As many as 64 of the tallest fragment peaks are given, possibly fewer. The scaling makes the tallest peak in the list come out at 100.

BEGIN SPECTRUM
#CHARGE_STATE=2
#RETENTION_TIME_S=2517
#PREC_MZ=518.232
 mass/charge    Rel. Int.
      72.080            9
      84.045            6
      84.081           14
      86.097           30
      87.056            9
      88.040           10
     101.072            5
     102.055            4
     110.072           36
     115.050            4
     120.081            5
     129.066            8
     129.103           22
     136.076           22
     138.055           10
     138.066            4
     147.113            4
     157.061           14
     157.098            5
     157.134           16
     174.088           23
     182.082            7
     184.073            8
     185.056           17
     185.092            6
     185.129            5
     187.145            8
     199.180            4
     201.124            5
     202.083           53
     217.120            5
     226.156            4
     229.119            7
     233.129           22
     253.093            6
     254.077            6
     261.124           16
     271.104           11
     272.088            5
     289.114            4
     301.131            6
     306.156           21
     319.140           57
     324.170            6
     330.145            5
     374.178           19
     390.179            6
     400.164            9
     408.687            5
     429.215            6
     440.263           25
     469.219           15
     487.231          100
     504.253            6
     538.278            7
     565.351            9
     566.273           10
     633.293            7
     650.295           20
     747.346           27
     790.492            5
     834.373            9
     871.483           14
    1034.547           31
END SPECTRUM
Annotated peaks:
182.08: y1
319.14: y2
390.18: y3
487.23: y4
650.30: y5
747.35: y6
374.18: y6++
834.37: y7
202.08: b2
289.11: b3
301.13: y2-H2O
469.22: y4-H2O
408.69: y7-H2O++
184.07: b2-H2O
185.06: b2-NH3
271.10: b3-H2O
272.09: b3-NH3
87.06: a1
174.09: a2
157.10: internal-SP-CO
185.09: internal-SP
233.13: internal-PY-CO
261.12: internal-PY
306.16: internal-PAH
429.22: internal-PYPA
566.27: internal-PYPAH
110.07: imm(H)
136.08: imm(Y)
Possible peptides:
  NSSPYPAHY, 99%
PTMs: none | Theoretical neutral mass: 1034.4458 Da | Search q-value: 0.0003 | Organism: Homo sapiens | Observed mass: 1034.449 Da

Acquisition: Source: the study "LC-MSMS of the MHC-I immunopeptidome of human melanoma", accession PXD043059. Taxonomy: Homo sapiens. The sample: extract: MHC class I immunoprecipitated peptides. No protease was added before measurement. Spectra were acquired on orbitrap.